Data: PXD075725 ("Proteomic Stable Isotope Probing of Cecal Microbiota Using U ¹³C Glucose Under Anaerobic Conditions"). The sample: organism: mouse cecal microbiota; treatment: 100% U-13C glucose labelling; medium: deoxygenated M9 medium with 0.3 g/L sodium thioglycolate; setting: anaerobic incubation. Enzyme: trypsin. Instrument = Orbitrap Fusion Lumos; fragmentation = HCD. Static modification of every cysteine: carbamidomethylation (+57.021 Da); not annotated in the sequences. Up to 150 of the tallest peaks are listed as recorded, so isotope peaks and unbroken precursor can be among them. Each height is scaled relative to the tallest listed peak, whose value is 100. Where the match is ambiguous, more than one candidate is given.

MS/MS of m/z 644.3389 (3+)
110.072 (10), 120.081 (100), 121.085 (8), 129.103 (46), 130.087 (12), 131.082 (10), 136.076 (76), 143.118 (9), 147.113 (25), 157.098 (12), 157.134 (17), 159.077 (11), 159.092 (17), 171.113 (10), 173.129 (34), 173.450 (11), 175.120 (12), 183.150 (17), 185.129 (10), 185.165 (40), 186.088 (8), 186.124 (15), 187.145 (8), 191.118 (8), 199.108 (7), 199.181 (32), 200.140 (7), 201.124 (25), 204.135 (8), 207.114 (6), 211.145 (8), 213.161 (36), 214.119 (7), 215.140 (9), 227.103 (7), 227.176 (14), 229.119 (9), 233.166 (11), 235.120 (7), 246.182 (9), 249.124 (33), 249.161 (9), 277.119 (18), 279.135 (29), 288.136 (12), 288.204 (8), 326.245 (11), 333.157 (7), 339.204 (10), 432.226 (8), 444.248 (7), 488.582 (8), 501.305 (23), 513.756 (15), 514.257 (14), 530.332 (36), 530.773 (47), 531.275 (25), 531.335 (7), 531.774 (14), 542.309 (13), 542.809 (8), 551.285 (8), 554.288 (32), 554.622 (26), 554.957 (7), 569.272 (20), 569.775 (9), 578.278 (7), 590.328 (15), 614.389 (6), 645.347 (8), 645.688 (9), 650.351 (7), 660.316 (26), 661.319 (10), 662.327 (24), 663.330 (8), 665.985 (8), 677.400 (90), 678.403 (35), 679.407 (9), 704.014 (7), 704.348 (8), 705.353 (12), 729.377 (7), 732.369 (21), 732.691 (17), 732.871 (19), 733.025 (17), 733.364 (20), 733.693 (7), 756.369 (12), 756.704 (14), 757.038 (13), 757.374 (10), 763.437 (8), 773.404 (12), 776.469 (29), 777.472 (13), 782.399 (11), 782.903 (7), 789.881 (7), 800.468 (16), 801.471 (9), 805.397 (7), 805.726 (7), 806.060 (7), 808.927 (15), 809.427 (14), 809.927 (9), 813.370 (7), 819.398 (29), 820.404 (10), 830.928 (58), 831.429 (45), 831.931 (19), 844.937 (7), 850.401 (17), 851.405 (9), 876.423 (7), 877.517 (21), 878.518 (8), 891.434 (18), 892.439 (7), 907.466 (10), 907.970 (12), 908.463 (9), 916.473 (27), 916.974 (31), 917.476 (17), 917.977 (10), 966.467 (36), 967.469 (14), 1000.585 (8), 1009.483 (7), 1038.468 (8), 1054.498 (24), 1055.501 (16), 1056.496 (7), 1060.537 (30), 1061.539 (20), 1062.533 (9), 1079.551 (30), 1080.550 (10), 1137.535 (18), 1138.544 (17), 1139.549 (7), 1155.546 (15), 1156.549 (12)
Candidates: {"VGGTPHLDGGYTVFGQVVK": "99%"}
PTMs: none
Error: +0.0 ppm
Explained intensity: 38%
Cleavages seen: 12 of 18
Precursor neutral mass: 1929.995 Da
Annotation: imm H 110.072 | imm F 120.081 | imm F isotope 121.085 | a2 129.103 | y1-NH3 130.087 | imm Y 136.076 | y1 147.113 | b2 157.098 | y3++ 173.129 | a3 186.124 | b3 214.119 | y2 246.182 | int(FGQ) 333.157 | y6++ 339.204 | int(VFGQ) 432.226 | y5 530.332 | y5 isotope 531.335 | b12-H2O++ 569.272 | b12-H2O++ isotope 569.775 | b12++ 578.278 | y6 677.400 | y6 isotope 678.403 | y6 2nd isotope 679.407 | y7 776.469 | y7 isotope 777.472 | y15++ 808.927 | y15++ isotope 809.427 | y15++ 2nd isotope 809.927 | y8 877.517 | y8 isotope 878.518 | b10 891.434 | b10 isotope 892.439 | y18-H2O++ 907.466 | y18-H2O++ isotope 907.970 | y18++ 916.473 | y18++ isotope 916.974 | y18++ 2nd isotope 917.476 | y18++ 3rd isotope 917.977 | b11 1054.498 | b11 isotope 1055.501 | b11 2nd isotope 1056.496 | b12-H2O 1137.535 | b12-H2O isotope 1138.544 | b12-H2O 2nd isotope 1139.549 | b12 1155.546 | b12 isotope 1156.549